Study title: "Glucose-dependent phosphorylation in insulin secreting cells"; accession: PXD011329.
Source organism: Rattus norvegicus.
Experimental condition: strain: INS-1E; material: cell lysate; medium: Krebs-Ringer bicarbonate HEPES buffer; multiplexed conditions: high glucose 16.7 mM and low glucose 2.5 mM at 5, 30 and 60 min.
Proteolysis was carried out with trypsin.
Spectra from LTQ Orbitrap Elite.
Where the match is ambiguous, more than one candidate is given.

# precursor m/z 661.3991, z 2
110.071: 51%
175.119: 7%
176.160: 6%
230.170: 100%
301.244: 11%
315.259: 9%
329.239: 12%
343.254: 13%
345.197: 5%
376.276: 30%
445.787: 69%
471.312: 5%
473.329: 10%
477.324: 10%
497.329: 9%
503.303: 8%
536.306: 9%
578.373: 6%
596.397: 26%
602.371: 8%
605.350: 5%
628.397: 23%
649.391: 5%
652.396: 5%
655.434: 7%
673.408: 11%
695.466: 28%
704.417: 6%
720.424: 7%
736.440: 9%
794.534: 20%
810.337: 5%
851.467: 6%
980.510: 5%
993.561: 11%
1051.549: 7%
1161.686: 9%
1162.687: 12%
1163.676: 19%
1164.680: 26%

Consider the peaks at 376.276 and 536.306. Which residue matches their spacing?
Peak-to-peak difference 160.030; matches cysteine (C) with carbamidomethylation, residue mass 160.031.

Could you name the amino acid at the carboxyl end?
K = lysine.

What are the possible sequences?
(+229.16)-VSSVALC(+57.02)K(+229.16) 0.99

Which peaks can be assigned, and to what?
[(230.170, "cleaved tag"), (301.244, "a1"), (329.239, "b1"), (376.276, "y1"), (503.303, "b3"), (536.306, "y2"), (602.371, "b4"), (649.391, "y3"), (652.396, "prec-H2O²⁺"), (673.408, "b5"), (720.424, "y4"), (993.561, "y7")]

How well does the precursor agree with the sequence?
The error is -0.3 ppm, given a calculated m/z of 661.3993.

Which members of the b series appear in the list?
b1, b3, b4 and b5.

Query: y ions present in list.
y1, y2, y3, y4 and y7.

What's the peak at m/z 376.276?
The signal at m/z 376.276 is annotated y1: the last residue (K), charge 1+.